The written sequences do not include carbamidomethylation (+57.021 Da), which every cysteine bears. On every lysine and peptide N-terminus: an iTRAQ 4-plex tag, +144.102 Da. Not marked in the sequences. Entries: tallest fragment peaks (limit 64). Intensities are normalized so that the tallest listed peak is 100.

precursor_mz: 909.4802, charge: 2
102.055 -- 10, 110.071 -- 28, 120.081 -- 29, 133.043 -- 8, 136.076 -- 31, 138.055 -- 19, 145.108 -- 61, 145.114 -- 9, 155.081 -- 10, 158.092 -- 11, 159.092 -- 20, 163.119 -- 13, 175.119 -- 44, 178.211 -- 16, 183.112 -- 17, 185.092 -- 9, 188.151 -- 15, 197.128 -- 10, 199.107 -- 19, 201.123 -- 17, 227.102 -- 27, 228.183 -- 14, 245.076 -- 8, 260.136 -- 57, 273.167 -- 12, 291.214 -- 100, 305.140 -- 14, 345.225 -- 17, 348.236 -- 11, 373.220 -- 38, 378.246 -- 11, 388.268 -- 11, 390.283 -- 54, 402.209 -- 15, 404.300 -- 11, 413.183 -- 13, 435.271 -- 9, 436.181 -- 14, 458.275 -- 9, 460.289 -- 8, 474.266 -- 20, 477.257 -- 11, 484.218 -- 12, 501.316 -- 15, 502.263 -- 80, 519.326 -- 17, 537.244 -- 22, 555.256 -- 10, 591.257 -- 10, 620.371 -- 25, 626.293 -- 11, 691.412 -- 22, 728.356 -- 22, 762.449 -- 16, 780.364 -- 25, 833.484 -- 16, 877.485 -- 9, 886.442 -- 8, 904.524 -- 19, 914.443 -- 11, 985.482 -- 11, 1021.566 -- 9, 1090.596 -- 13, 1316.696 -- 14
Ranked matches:
1) N[+0.9840]LEPEWAAAATEVK, probability 0.99
Mods: deamidation on N1; Calculated mass: 1816.9451 Da; Error: +0.4 ppm; Intensity explained: 59%; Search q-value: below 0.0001; Source protein: Protein disulfide-isomerase A6 (Pdia6, Q922R8); Species: Mus musculus; Observed mass: 1816.946 Da; Order not fixed by the main ion series: P4-E5
Peak assignments:
102.055 -- 10 [E immonium], 110.071 -- 28 [?], 120.081 -- 29 [?], 133.043 -- 8 [?], 136.076 -- 31 [?], 138.055 -- 19 [?], 145.108 -- 61 [whole tag], 145.114 -- 9 [?], 155.081 -- 10 [?], 158.092 -- 11 [?], 159.092 -- 20 [W immonium], 163.119 -- 13 [?], 175.119 -- 44 [?], 178.211 -- 16 [?], 183.112 -- 17 [?], 185.092 -- 9 [?], 188.151 -- 15 [?], 197.128 -- 10 [?], 199.107 -- 19 [internal-EP-CO], 201.123 -- 17 [?], 227.102 -- 27 [internal-EP], 228.183 -- 14 [?], 245.076 -- 8 [?], 260.136 -- 57 [b1], 273.167 -- 12 [?], 291.214 -- 100 [y1], 305.140 -- 14 [?], 345.225 -- 17 [a2], 348.236 -- 11 [?], 373.220 -- 38 [b2], 378.246 -- 11 [?], 388.268 -- 11 [?], 390.283 -- 54 [y2], 402.209 -- 15 [?], 404.300 -- 11 [?], 413.183 -- 13 [internal-PEW], 435.271 -- 9 [?], 436.181 -- 14 [?], 458.275 -- 9 [?], 460.289 -- 8 [?], 474.266 -- 20 [a3], 477.257 -- 11 [?], 484.218 -- 12 [internal-PEWA], 501.316 -- 15 [y3-H2O], 502.263 -- 80 [b3], 519.326 -- 17 [y3], 537.244 -- 22 [?], 555.256 -- 10 [internal-PEWAA], 591.257 -- 10 [?], 620.371 -- 25 [y4], 626.293 -- 11 [internal-PEWAAA], 691.412 -- 22 [y5], 728.356 -- 22 [b5], 762.449 -- 16 [y6], 780.364 -- 25 [?], 833.484 -- 16 [y7], 877.485 -- 9 [?], 886.442 -- 8 [a6], 904.524 -- 19 [y8], 914.443 -- 11 [b6], 985.482 -- 11 [b7], 1021.566 -- 9 [?], 1090.596 -- 13 [y9], 1316.696 -- 14 [y11]

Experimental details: Organism: Mus musculus. Sample conditions: material: sperm; itraq mix: Cmtm4 knockout and wild type. Digestion was done with trypsin. Acquisition instrument: Q Exactive.